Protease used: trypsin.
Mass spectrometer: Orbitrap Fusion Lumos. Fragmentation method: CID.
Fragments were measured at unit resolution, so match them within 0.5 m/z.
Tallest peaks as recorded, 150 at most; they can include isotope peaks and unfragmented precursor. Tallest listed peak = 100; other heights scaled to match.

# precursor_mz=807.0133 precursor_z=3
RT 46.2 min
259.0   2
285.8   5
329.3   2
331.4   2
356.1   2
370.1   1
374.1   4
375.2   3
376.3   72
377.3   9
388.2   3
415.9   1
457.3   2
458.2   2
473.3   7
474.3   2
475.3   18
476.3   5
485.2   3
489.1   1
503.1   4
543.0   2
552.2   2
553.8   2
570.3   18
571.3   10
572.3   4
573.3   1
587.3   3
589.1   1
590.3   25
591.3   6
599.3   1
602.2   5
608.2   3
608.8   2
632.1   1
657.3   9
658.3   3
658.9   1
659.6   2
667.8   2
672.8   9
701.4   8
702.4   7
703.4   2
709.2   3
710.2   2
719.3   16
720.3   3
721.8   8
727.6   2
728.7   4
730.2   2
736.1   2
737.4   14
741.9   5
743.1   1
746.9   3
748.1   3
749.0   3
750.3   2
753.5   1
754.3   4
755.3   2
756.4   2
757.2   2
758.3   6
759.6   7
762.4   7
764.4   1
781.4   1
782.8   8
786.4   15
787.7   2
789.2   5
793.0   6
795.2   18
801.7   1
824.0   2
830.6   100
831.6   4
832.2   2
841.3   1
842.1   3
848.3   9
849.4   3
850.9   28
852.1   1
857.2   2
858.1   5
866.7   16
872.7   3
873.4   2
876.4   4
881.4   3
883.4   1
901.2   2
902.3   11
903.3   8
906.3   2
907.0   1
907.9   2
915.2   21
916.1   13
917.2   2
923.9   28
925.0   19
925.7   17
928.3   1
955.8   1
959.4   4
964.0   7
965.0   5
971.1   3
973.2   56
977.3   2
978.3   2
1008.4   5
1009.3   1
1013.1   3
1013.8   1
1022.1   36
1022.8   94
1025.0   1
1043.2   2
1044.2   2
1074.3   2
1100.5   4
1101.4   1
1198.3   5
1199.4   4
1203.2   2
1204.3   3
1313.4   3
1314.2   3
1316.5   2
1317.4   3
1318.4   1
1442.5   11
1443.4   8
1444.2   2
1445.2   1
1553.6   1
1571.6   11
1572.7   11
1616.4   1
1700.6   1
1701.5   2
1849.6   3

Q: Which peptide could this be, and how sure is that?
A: (+229.16)-VEEDAES(+79.97)EDEEEEDVK(+229.16)
ID confidence: confident, 99%

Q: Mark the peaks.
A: y1 +K(+229.16) = 376.3, y2 +V = 475.3, y3 +D = 590.3, y4 +E = 719.3, y5 +E = 848.3, y7++ +EE = 553.8, b1 +(+229.16)-V = 329.3, b3 +EE = 587.3, b6 +DAE = 902.3, b9 +S(+79.97)ED = 1313.4, b9++ = 657.3, b10 +E = 1442.5, b10++ = 721.8, b11 +E = 1571.6, b11++ = 786.4, b12++ +E = 850.9, b13++ +E = 915.2, b15++ +DV = 1022.8, y2-H2O = 457.3, y4-H2O = 701.4, b3-NH3 = 570.3, b8-H3PO4 = 1100.5, b9-H3PO4++ = 608.2, b10-H3PO4++ = 672.8, b11-H3PO4++ = 737.4, b13-H3PO4++ = 866.7, b13-H2O++ = 906.3, b14-H3PO4++ = 923.9, b14++ or b15-H3PO4++ = 973.2, y1 13C = 377.3, y2 13C = 476.3, y3 13C = 591.3, y4 13C = 720.3, y5 13C = 849.4, b6 13C = 903.3, b8-H3PO4 13C = 1101.4, b10 13C = 1443.4, b11 13C = 1572.7

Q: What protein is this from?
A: Nucleophosmin (NPM1, P06748), residues 119 to 134.

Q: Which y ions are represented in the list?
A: y1, y2, y3, y4, y5 and y7.

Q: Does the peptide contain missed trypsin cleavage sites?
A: Zero missed sites.

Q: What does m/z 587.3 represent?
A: m/z 587.3 represents b3, namely the first 3 residues (VEE), charge 1+.